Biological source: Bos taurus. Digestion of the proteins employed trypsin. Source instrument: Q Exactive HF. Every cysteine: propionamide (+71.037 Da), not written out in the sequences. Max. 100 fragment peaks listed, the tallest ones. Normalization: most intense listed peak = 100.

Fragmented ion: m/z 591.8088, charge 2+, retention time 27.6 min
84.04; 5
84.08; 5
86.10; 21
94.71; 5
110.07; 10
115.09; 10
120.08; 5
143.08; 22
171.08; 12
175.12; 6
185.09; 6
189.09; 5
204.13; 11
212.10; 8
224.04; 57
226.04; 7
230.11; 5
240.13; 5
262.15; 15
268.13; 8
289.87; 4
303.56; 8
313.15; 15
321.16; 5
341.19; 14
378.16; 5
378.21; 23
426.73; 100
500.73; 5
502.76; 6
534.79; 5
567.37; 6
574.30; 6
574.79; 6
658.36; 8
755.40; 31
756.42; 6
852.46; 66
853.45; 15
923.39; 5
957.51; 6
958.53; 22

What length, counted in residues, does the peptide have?
It has 12 residues.

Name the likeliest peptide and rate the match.
AASTPPGPELSR - 99%

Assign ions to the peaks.
175.12 y1 | 262.15 y2 | 658.36 y6 | 755.40 y7 | 378.21 y7(2+) | 852.46 y8 | 426.73 y8(2+) | 143.08 b2 | 230.11 b3 | 212.10 b3-18 | 313.15 b4-18 | 115.09 a2 | 171.08 ST-18 internal | 189.09 ST internal | 84.04 imm E-18 | 86.10 imm L/I

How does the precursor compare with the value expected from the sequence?
Referenced to the computed m/z of 591.8093, the error is -0.8 ppm.